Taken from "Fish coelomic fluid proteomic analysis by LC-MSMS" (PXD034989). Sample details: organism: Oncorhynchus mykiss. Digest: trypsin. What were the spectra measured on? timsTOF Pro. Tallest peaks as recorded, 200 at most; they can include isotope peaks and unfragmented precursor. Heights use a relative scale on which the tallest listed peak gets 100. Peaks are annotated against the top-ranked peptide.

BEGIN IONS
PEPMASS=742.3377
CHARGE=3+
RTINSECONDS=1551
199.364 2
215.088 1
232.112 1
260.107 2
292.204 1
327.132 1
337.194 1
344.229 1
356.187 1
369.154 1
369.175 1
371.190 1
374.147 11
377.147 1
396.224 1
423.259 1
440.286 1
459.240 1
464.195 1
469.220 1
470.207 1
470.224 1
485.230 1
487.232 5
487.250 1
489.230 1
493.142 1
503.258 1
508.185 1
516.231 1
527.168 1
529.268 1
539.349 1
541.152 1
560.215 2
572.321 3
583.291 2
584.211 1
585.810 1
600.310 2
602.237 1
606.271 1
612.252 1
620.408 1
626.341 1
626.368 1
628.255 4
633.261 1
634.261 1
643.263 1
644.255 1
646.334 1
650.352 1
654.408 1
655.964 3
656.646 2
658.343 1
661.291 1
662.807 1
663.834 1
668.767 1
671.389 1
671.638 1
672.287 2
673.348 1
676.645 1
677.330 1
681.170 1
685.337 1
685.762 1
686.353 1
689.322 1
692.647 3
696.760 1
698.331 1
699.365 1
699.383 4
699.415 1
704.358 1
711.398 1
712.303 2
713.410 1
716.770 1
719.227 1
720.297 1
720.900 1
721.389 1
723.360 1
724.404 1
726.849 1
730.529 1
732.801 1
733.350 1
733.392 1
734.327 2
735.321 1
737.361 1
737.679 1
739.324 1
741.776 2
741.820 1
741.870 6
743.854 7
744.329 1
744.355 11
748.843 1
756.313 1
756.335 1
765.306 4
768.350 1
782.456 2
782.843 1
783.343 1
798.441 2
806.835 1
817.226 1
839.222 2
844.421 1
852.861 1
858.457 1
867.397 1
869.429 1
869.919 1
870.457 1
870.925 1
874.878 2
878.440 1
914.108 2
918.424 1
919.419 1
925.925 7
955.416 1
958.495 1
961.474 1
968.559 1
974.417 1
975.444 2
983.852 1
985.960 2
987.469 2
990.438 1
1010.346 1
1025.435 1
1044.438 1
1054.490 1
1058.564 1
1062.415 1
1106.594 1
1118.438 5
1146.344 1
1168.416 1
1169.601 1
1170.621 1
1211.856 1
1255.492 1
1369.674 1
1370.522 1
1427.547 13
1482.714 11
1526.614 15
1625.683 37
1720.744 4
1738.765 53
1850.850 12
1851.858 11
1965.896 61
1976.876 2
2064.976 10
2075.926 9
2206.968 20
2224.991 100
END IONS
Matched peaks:
  464.195 y3
  672.287 y5
  1118.438 y9
  1255.492 y10
  628.255 y10^2+
  1370.522 y11
  685.762 y11^2+
  1427.547 y12
  1526.614 y13
  1625.683 y14
  1738.765 y15
  1965.896 y17
  655.964 y17^3+
  2064.976 y18
  260.107 b2
  374.147 b3
  487.232 b4
  600.310 b5
  699.383 b6
  798.441 b7
  1720.744 y15-H2O
  469.220 b4-H2O
  470.207 b4-NH3
  583.291 b5-NH3
  768.350 b14-H2O^2+
  232.112 a2
  459.240 a4
  572.321 a5
  671.389 a6
  2224.991 p
  371.190 internal-VVGD
  440.286 internal-VNII
Proposed peptide: C[+57.0215]VNIIVVGDHGMEEAHC[+57.0215]ER (confidence 0.99)
Chemical formula: C90H145N29O31S3; Cleavages seen: 12 of 18